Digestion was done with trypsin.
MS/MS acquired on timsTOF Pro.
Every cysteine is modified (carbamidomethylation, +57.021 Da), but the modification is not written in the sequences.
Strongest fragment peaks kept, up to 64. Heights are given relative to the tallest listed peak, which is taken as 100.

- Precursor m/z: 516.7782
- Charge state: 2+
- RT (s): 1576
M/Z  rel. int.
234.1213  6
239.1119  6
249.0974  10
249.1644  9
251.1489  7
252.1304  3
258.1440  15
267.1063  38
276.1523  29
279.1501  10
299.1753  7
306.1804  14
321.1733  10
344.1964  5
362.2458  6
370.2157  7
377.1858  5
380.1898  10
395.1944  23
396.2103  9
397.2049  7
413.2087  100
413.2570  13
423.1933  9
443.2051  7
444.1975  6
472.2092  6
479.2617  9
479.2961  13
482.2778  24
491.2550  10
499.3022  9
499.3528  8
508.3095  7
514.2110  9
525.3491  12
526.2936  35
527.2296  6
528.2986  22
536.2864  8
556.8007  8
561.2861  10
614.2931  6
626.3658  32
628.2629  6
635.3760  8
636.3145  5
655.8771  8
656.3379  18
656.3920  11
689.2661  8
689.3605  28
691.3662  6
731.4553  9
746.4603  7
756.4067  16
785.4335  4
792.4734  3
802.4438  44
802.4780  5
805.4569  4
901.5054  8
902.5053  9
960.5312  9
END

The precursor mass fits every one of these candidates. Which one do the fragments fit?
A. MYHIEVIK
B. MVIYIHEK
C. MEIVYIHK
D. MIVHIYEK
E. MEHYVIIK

MVIYIHEK, listed as B. b and y ions matched in the spectrum: 1 for A, 7 for B, 2 for C, 4 for D and 1 for E.

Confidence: secure
Fragment matches: y2 +EK = 276.1523, y3 +H = 413.2087, y4 +I = 526.2936, y5 +Y = 689.3605, y6 +I = 802.4438, y7 +V = 901.5054, b3 +MVI = 344.1964, y2-18 = 258.1440, internal-IHE = 380.1898